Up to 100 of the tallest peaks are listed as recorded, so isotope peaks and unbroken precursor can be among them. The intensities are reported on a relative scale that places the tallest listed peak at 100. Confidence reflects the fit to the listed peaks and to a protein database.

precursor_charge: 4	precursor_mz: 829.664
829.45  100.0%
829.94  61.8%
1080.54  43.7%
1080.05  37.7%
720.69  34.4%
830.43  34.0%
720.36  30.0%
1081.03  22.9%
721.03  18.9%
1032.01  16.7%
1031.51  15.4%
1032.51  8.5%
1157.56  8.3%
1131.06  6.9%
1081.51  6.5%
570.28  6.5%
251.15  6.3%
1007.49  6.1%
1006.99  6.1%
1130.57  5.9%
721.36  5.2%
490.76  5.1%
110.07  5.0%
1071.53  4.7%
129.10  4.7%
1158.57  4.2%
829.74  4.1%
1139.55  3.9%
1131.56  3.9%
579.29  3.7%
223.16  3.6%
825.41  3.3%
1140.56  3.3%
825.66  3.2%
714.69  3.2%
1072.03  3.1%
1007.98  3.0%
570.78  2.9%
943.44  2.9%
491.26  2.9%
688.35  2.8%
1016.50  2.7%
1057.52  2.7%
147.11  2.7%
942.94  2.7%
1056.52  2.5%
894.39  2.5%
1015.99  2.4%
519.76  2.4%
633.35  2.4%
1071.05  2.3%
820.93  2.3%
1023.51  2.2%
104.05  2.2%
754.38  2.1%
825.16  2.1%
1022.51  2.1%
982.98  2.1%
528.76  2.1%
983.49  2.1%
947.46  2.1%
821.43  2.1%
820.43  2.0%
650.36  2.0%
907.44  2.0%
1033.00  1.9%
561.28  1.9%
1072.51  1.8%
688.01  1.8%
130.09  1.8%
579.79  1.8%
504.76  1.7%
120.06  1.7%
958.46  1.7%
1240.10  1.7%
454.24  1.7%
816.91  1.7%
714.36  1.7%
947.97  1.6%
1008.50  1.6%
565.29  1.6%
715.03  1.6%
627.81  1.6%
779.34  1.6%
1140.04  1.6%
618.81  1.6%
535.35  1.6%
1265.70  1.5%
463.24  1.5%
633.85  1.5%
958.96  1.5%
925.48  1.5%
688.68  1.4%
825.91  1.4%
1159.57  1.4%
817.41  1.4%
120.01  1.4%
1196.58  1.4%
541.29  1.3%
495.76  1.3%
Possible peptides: {"HLGKVDTSSMTPPANFHDDYANRPEFLKK": 0.99}
PTMs: none | Chemical formula: C147H223N41O45S | Taxon: Akkermansia muciniphila | Precursor neutral mass: 3314.627 Da | Order taken from the database: H1-L2, G3-D6, T7-S9, N15-F16, H17-D19, Y20-K28
Labelled peaks: 147.11 y1, 1265.70 y10, 633.35 y10++, 816.91 y13++, 947.46 y15++, 982.98 y16++, 1031.51 y17++, 688.01 y17+++, 1080.05 y18++, 720.36 y18+++, 1130.57 y19++, 1022.51 y27+++, 251.15 b2, 650.36 b6, 925.48 b9, 463.24 b9++, 1056.52 b10, 528.76 b10++, 1157.56 b11, 579.29 b11++, 627.81 b12++, 129.10 y1-H2O, 130.09 y1-NH3, 1071.53 y18-NH3++, 820.43 b8-H2O, 454.24 b9-H2O++, 519.76 b10-H2O++, 1139.55 b11-H2O, 570.28 b11-H2O++, 618.81 b12-H2O++, 223.16 a2, 825.16 parent-H2O++++, 825.41 parent-NH3++++, 104.05 imm M, 110.07 imm H, 570.78 b11-H2O++ M+1, 579.79 b11++ M+1, 633.85 y10++ M+1, 688.35 y17+++ M+1, 688.68 y17+++ M+2, 720.69 y18+++ M+1, 721.03 y18+++ M+2, 721.36 y18+++ M+3, 817.41 y13++ M+1, 825.66 parent-NH3++++ M+1, 825.91 parent-NH3++++ M+2, 947.97 y15++ M+1, 983.49 y16++ M+1, 1032.01 y17++ M+1, 1032.51 y17++ M+2, 1057.52 b10 M+1, 1131.06 y19++ M+1, 1131.56 y19++ M+2, 1140.56 b11-H2O M+1, 1158.57 b11 M+1, 1159.57 b11 M+2

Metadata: Sample from Akkermansia muciniphila ATCC BAA-835. Recorded for this sample: strain: MucT (ATCC BAA-835); material: cells; medium: basal medium; treatment: vehicle control; time: 21 h. The proteins underwent trypsin digestion. Fragment spectra were generated by HCD and measured on Orbitrap Exploris 480.